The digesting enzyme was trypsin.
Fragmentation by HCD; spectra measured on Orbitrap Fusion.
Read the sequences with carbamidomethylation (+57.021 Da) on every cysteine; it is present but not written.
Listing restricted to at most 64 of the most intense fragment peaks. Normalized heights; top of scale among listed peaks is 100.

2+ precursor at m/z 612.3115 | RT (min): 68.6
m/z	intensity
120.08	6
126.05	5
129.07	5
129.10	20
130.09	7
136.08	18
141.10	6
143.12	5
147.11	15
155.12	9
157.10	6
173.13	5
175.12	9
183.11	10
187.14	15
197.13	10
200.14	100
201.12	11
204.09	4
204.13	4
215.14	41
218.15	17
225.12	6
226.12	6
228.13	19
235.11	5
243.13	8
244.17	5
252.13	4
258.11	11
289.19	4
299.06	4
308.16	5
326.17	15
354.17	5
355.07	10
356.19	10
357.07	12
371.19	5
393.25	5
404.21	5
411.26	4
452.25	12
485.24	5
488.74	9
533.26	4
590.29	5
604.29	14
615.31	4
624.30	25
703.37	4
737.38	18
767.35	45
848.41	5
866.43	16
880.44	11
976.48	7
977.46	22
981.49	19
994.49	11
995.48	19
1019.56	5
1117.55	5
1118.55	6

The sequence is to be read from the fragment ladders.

The precursor, m/z 612.3115 with charge state 2+, has neutral mass 1222.608 Da.

y series (read from the C-terminus; start 19.018, water plus a proton):
y1 147.11: +128.09 = K
y2 218.15: +71.04 = A
y? 404.21: +186.06 = a mass that would fit W, or A + D, or E + G
y? 533.26: +129.05 = E
y? 604.29: +71.03 = A
y? 767.35: +163.06 = Y
y? 880.44: +113.09 = L/I
y? 981.49: +101.05 = T
MH+ minus the last y ion: 242.13 = a mass that would fit E + L/I, or K + N

What the steps support is <gap 242.13>TLYAE<gap 186.06>AK; they leave the rest open. Read L as L or I.

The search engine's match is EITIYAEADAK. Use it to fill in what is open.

- EI: calculated 242.127, observed 242.13
- AD: calculated 186.064, observed 186.06
Whole peptide: calculated 1222.608 Da, measured 1222.608.

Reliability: 99%
Ions assigned: 129.10 y1-H2O+, 130.09 y1-NH3+, 136.08 immonium Y, 147.11 y1+, 200.14 y2-H2O+, 201.12 y2-NH3+, 215.14 a2+, 218.15 y2+, 225.12 b2-H2O+, 243.13 b2+, 258.11 int. ADA, 326.17 b3-H2O+, 404.21 y4+, 533.26 y5+, 604.29 y6+, 767.35 y7+, 880.44 y8+, 981.49 y9+